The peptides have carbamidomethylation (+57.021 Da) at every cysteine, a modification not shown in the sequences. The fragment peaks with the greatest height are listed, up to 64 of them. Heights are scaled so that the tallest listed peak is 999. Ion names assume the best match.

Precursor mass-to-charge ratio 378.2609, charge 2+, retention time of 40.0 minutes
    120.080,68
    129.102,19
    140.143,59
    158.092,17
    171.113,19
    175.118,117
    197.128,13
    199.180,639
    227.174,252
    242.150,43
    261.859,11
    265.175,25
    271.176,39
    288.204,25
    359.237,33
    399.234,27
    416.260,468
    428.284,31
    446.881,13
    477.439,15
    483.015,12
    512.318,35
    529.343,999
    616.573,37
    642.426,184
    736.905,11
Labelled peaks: y(1) +R (175.118), y(2) +L (288.204), y(3) +A (359.237), y(4) +G (416.260), y(5) +I (529.343), y(5)^2 (265.175), y(6) +L (642.426), b(2) +LL (227.174), y(1)-NH3 (158.092), y(2)-NH3 (271.176), y(4)-NH3 (399.234), y(5)-NH3 (512.318), a(2) (199.180), internal IG (171.113), internal IGA (242.150)
Proposed sequence: LLIGALR
Match confidence: 99%
Formula: C35H66N10O8 | Precursor error: +1.0 ppm | Matched intensity: 91% | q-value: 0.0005 | Protein match: Pyruvate carboxylase 1 (pyc-1, O17732) | Location: 750-756 | Neutral mass: 754.507 Da

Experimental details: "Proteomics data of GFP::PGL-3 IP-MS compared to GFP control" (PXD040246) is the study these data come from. Material from Caenorhabditis elegans was analysed. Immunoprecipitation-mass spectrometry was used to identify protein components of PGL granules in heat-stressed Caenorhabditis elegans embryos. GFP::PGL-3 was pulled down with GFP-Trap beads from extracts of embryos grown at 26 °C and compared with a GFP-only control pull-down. Sample details: material: embryos; treatment: heat stress (26 °C); extract: GFP-Trap immunoprecipitation. The peptides result from digestion with trypsin. Instrument: Orbitrap Exploris 480, HCD.